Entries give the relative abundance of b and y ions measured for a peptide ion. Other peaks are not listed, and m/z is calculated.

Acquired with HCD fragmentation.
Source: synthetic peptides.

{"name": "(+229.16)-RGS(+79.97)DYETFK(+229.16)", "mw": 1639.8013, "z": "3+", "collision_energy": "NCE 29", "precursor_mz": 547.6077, "ions": [[193.639, 20, "b1++"], [222.150, 10, "b2++"], [262.176, 30, "y2++"], [305.649, 130, "b3++"], [312.700, 30, "y3++"], [363.163, 679, "b4++"], [376.276, 280, "y1"], [444.694, 310, "b5++"], [509.216, 999, "b6++"], [523.344, 440, "y2"], [559.740, 140, "b7++"], [610.291, 20, "b3"], [624.392, 619, "y3"], [633.274, 30, "b8++"], [725.318, 30, "b4"], [753.434, 210, "y4"], [916.498, 210, "y5"], [1017.424, 10, "b6"], [1031.525, 60, "y6"]]}

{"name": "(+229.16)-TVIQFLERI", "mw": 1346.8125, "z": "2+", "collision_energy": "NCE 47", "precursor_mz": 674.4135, "ions": [[132.102, 30, "y1"], [288.203, 290, "y2"], [331.218, 689, "b1"], [339.203, 20, "y5++"], [417.246, 110, "y3"], [430.286, 989, "b2"], [530.330, 50, "y4"], [543.370, 889, "b3"], [608.866, 20, "b8++"], [671.429, 999, "b4"], [677.398, 60, "y5"], [805.457, 170, "y6"], [818.497, 240, "b5"], [918.541, 60, "y7"], [931.581, 30, "b6"], [1017.609, 50, "y8"]]}

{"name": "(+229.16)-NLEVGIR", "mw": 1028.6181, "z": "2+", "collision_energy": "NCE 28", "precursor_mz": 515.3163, "ions": [[175.119, 999, "y1"], [288.203, 40, "y2"], [343.713, 20, "y6++"], [344.213, 230, "b1"], [345.224, 80, "y3"], [444.293, 979, "y4"], [457.297, 140, "b2"], [573.336, 70, "y5"], [586.340, 919, "b3"], [685.408, 210, "b4"], [686.420, 170, "y6"], [742.430, 500, "b5"], [855.514, 310, "b6"]]}

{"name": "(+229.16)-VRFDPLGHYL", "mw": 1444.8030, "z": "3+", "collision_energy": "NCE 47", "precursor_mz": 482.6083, "ions": [[132.102, 20, "y1"], [243.174, 180, "b2++"], [295.165, 30, "y2"], [316.708, 20, "b3++"], [329.239, 90, "b1"], [374.221, 999, "b4++"], [422.748, 120, "b5++"], [479.290, 50, "b6++"], [485.340, 30, "b2"], [507.800, 70, "b7++"], [632.408, 20, "b3"], [747.435, 160, "b4"], [957.572, 10, "b6"], [1014.593, 20, "b7"]]}

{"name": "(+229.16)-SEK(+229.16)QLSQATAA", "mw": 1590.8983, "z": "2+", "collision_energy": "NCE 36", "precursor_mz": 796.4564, "ions": [[161.092, 40, "y2"], [262.140, 20, "y3"], [317.202, 30, "b1"], [446.245, 70, "b2"], [522.826, 240, "b5++"], [566.342, 340, "b6++"], [630.372, 999, "b7++"], [665.890, 899, "b8++"], [716.414, 669, "b9++"], [751.933, 240, "b10++"], [803.503, 50, "b3"], [931.561, 90, "b4"], [1044.645, 70, "b5"], [1131.677, 70, "b6"], [1146.668, 40, "y9"], [1259.736, 60, "b7"], [1275.711, 30, "y10"], [1330.773, 30, "b8"]]}

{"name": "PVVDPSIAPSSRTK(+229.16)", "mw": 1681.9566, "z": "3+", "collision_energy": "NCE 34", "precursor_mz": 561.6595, "ions": [[197.128, 210, "b2"], [296.197, 40, "b3"], [376.276, 20, "y1"], [411.224, 80, "b4"], [452.774, 30, "y6++"], [488.293, 50, "y7++"], [544.835, 30, "y8++"], [588.351, 50, "y9++"], [636.877, 999, "y10++"], [694.391, 160, "y11++"], [743.925, 210, "y12++"], [793.459, 50, "y13++"], [904.541, 30, "y6"], [975.578, 20, "y7"]]}

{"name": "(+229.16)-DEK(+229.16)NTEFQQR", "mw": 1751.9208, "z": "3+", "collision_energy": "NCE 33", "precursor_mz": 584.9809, "ions": [[175.119, 531, "y1"], [303.178, 38, "y2"], [345.197, 316, "b1"], [416.252, 139, "b3++"], [431.236, 38, "y3"], [473.274, 190, "b4++"], [474.240, 126, "b2"], [523.798, 164, "b5++"], [578.305, 329, "y4"], [588.319, 999, "b6++"], [640.351, 177, "y8++"], [661.853, 354, "b7++"], [704.873, 278, "y9++"], [707.347, 38, "y5"], [725.883, 278, "b8++"], [789.912, 367, "b9++"], [808.395, 63, "y6"]]}

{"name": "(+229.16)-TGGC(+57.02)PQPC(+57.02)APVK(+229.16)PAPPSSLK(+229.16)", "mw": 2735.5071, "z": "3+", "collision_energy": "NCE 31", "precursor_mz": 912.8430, "ions": [[331.218, 50, "b1"], [376.276, 110, "y1"], [388.239, 10, "b2"], [429.268, 120, "y6++"], [445.261, 20, "b3"], [489.360, 20, "y2"], [513.313, 10, "y8++"], [576.392, 30, "y3"], [605.291, 210, "b4"], [663.424, 20, "y4"], [691.942, 140, "y9++"], [760.477, 70, "y5"], [790.003, 270, "y11++"], [825.521, 50, "y12++"], [830.403, 260, "b6"], [856.455, 999, "b12++"], [857.529, 549, "y6"], [904.981, 30, "b13++"], [928.567, 50, "y7"], [940.500, 500, "b14++"], [954.063, 280, "y14++"], [989.026, 10, "b15++"], [1025.619, 609, "y8"], [1066.619, 170, "y16++"], [1081.069, 10, "b17++"], [1087.486, 40, "b8"], [1124.585, 20, "b18++"], [1146.634, 10, "y17++"], [1158.523, 170, "b9"], [1175.145, 10, "y18++"], [1181.127, 30, "b19++"], [1203.656, 40, "y19++"], [1354.645, 80, "b11"], [1382.877, 40, "y9"], [1578.998, 40, "y11"], [1879.992, 10, "b14"]]}

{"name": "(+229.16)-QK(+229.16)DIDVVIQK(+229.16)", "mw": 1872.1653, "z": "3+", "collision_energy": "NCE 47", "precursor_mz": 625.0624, "ions": [[358.229, 120, "b1"], [358.747, 10, "y4++"], [376.276, 330, "y1"], [415.760, 529, "b3++"], [472.302, 50, "b4++"], [504.334, 230, "y2"], [529.816, 999, "b5++"], [579.350, 110, "b6++"], [579.850, 50, "y8++"], [617.418, 130, "y3"], [628.884, 20, "b7++"], [715.487, 10, "b2"], [716.487, 60, "y4"], [758.479, 20, "y9++"], [815.555, 30, "y5"], [830.514, 70, "b3"], [930.582, 10, "y6"], [1058.625, 130, "b5"], [1157.693, 20, "b6"], [1158.693, 10, "y8"]]}

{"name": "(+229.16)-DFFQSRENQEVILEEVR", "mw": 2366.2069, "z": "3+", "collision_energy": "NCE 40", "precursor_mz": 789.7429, "ions": [[175.119, 739, "y1"], [202.119, 20, "y3++"], [274.187, 999, "y2"], [345.197, 380, "b1"], [403.230, 180, "y3"], [492.266, 240, "b2"], [505.766, 50, "b6++"], [532.273, 80, "y4"], [570.288, 20, "b7++"], [627.309, 50, "b8++"], [639.334, 180, "b3"], [645.357, 130, "y5"], [691.339, 80, "b9++"], [755.860, 410, "b10++"], [757.402, 10, "y12++"], [758.441, 110, "y6"], [767.393, 130, "b4"], [800.918, 10, "y13++"], [805.394, 250, "b11++"], [854.425, 40, "b5"], [857.509, 100, "y7"], [861.936, 130, "b12++"], [918.478, 40, "b13++"], [938.482, 10, "y15++"], [982.999, 50, "b14++"], [986.552, 50, "y8"], [1012.016, 100, "y16++"], [1047.521, 30, "b15++"], [1097.055, 10, "b16++"], [1114.610, 20, "y9"], [1228.653, 30, "y10"], [1357.696, 30, "y11"], [1510.712, 10, "b10"]]}

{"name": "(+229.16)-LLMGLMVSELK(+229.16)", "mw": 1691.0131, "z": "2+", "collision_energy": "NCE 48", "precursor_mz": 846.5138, "ions": [[343.254, 999, "b1"], [376.276, 240, "y1"], [456.338, 430, "b2"], [489.360, 110, "y2"], [587.379, 170, "b3"], [618.402, 30, "y3"], [644.400, 300, "b4"], [705.434, 40, "y4"], [757.484, 150, "b5"], [804.503, 20, "y5"], [888.525, 50, "b6"], [987.593, 10, "b7"]]}

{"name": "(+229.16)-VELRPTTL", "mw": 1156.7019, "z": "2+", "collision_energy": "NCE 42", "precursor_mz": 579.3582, "ions": [[132.102, 303, "y1"], [233.150, 606, "y2"], [334.197, 36, "y3"], [364.237, 518, "b4++"], [412.763, 999, "b5++"], [431.250, 161, "y4"], [463.287, 464, "b6++"], [513.811, 178, "b7++"], [727.466, 518, "b4"], [824.519, 36, "b5"], [925.567, 125, "b6"]]}